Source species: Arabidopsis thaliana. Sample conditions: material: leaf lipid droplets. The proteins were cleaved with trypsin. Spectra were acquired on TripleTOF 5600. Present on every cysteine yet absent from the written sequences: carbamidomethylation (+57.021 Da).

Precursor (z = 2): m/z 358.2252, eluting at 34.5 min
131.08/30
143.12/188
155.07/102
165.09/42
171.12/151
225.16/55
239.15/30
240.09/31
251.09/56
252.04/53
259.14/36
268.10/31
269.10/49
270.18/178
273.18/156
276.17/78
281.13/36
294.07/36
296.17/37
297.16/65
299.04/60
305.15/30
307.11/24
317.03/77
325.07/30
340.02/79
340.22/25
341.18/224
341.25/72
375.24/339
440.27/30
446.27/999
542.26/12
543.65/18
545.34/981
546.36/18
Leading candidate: GLVAVTR, probability 0.90
Chemical formula: C31H58N10O9; Calculated monoisotopic mass: 714.4388 Da; Precursor error: -4.2 ppm; Share of listed intensity explained: 70%; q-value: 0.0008
Peaks accounted for: 143.12 -> a2 | 171.12 -> b2 | 259.14 -> y2-NH3 | 270.18 -> b3 | 273.18 -> y5 2+ | 276.17 -> y2 | 375.24 -> y3 | 446.27 -> y4 | 545.34 -> y5